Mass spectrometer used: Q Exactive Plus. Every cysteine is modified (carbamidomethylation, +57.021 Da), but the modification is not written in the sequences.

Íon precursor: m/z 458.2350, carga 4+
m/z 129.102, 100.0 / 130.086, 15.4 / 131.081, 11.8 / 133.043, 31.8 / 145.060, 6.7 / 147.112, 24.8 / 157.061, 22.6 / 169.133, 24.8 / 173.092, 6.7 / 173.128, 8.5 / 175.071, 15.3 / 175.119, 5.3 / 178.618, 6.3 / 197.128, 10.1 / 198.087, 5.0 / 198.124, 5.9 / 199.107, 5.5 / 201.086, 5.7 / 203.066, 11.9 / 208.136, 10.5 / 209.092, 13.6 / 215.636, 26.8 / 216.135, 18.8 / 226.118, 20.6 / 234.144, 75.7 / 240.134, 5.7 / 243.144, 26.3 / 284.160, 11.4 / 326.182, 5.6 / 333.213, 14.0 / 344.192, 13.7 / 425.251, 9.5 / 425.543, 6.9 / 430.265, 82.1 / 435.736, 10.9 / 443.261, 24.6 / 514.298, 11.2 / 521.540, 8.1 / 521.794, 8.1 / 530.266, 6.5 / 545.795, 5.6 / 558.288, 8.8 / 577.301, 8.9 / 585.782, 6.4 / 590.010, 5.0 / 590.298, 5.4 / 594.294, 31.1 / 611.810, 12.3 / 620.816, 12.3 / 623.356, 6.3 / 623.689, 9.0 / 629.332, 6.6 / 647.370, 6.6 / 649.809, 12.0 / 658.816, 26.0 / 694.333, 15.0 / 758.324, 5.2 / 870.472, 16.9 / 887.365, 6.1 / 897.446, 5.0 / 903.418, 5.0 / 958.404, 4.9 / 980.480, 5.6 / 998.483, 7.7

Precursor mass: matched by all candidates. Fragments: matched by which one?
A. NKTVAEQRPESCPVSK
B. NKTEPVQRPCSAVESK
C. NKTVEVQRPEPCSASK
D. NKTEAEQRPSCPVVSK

Option A: NKTVAEQRPESCPVSK. A count of matched b and y ions gives 17 for A, 4 for B, 6 for C and 5 for D.

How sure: 99%
Marked peaks: {"129.102": "y1-H2O", "130.086": "y1-NH3", "133.043": "imm(C(cam))", "147.112": "y1", "169.133": "int PV-CO", "173.092": "int AE-CO", "197.128": "int PV", "201.086": "int AE", "215.636": "y4²⁺", "216.135": "y2-H2O", "226.118": "b2-NH3", "234.144": "y2", "243.144": "b2", "284.160": "int PVS", "326.182": "b3-H2O", "333.213": "y3", "344.192": "b3", "425.251": "b4-H2O", "430.265": "y4", "443.261": "b4", "514.298": "b5", "530.266": "y9²⁺", "577.301": "b10²⁺", "585.782": "y10-NH3²⁺", "590.298": "y5", "594.294": "y10²⁺", "611.810": "b11-H2O²⁺", "620.816": "b11²⁺", "649.809": "y11-H2O²⁺", "658.816": "y11²⁺", "694.333": "y12²⁺", "903.418": "y8"}